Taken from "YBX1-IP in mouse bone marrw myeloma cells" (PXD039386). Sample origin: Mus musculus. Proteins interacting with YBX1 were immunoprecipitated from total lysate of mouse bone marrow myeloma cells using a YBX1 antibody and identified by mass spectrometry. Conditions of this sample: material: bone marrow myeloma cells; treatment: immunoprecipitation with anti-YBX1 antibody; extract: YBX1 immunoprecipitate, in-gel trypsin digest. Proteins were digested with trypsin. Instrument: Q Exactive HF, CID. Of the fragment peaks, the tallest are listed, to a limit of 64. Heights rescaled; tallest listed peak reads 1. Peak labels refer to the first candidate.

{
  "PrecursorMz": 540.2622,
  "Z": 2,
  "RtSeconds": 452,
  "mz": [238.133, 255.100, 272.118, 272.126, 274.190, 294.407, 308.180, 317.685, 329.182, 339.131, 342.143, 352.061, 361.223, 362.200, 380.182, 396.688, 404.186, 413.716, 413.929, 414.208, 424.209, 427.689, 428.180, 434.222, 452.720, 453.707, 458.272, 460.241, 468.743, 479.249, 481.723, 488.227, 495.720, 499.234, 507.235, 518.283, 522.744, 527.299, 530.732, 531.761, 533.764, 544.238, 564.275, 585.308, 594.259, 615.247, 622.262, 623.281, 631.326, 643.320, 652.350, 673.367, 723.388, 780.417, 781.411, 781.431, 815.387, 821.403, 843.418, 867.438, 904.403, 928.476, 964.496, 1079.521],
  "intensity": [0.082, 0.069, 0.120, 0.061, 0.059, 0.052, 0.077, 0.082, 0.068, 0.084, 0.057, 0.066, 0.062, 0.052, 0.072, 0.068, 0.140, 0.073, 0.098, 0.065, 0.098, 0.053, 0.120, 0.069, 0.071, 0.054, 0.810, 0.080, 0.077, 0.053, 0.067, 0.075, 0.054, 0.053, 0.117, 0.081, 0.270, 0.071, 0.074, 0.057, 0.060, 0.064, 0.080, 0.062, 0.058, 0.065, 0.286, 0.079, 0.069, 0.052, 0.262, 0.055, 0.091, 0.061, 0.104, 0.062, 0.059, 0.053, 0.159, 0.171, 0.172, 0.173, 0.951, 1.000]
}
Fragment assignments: y2 +VR = 274.190 | y3 +S = 361.223 | y4 +P = 458.272 | y5 +H[+57.0215] = 652.350 | y6 +A = 723.388 | y6++ = 362.200 | y7 +G = 780.417 | y8 +S = 867.438 | y8++ = 434.222 | y9 +P = 964.496 | b5 = 428.180 | b6 +H[+57.0215] = 622.262 | b4-H2O = 339.131 | a3 = 272.126 | p-NH3++ = 531.761 | p = 1079.521 | internal PSGAH[+57.0215] = 507.235
Match: DPSGAH[+57.0215]PSVR
Probability correct: 0.90
Mods: carbamidomethylation on H6
Precursor error: -5.3 ppm
Explained intensity: 53%
Bond coverage: 8 of 9
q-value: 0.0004
Protein match: KH domain-containing, RNA-binding, signal transduction-associated protein 1 (Khdrbs1, Q60749)
Residues: 22-31
Organism: Mus musculus